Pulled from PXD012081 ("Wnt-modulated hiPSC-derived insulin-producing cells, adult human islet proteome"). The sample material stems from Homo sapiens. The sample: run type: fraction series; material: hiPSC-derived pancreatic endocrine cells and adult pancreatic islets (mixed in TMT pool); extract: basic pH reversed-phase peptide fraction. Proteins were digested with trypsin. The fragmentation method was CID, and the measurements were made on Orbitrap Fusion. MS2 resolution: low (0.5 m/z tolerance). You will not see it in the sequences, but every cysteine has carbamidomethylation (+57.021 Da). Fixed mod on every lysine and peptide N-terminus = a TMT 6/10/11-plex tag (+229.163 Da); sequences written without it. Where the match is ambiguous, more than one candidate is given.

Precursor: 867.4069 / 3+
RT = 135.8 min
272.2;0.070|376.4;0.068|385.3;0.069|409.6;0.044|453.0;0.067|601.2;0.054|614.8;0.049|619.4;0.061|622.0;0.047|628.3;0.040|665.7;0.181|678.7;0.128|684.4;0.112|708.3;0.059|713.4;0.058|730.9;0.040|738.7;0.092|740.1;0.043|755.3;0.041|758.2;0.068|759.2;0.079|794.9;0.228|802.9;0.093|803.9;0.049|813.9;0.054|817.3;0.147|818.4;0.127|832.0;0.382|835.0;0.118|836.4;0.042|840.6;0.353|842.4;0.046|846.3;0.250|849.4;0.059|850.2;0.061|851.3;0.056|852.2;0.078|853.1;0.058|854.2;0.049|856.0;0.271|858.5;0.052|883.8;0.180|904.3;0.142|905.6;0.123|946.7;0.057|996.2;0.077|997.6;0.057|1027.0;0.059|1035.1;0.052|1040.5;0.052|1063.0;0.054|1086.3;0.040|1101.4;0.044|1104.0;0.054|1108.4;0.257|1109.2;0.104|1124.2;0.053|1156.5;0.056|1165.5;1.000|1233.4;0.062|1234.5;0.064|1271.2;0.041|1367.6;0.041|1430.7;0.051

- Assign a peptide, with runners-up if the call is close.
  HDCILFANEFQQCCYLPR
Reliability: near certain, 99%

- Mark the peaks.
  272.2 y2 | 385.3 y3 | 665.7 b9++ | 708.3 y5 | 738.7 b10++ | 755.3 b4 | 802.9 b11++ | 840.6 a5 | 997.6 b6-H2O | 1027.0 b14++ | 1108.4 b15++ or y17-H2O++ | 1165.5 b16++